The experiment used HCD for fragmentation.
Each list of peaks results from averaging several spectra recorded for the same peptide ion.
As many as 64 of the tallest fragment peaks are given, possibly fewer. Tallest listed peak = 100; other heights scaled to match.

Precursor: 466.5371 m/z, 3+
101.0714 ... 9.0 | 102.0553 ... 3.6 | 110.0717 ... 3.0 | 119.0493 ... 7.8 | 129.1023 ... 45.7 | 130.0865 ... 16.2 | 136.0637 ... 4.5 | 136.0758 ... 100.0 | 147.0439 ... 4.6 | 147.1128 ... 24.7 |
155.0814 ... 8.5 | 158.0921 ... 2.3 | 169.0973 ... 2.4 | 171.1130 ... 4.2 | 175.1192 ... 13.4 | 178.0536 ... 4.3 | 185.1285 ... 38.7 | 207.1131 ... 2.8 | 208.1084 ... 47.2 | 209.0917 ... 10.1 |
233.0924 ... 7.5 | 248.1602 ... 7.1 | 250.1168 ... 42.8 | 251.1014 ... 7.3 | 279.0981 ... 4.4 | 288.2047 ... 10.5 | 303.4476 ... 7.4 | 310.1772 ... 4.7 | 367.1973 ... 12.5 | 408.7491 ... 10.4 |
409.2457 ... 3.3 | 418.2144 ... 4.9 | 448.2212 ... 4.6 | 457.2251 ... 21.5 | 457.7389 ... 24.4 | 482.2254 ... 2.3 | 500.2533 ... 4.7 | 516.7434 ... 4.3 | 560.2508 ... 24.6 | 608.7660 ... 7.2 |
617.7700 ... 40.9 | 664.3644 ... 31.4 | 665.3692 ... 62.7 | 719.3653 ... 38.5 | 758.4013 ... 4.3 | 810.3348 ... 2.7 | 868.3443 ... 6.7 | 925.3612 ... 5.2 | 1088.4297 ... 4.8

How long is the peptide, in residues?
Length: 12 residues.

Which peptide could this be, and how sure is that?
YDSYRGSSDGYK
Posterior probability: 0.99

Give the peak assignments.
- y(1)-H2O, 129.1023
- y(1)-NH3, 130.0865
- imm(Y), 136.0758
- y(1), 147.1128
- a(2), 251.1014
- b(2), 279.0981
- y(2), 310.1772
- y(3), 367.1973
- y(4), 482.2254
- y(9)^2, 516.7434
- y(10)^2, 560.2508
- y(11)-H2O^2, 608.7660
- y(11)^2, 617.7700
- b(10), 1088.4297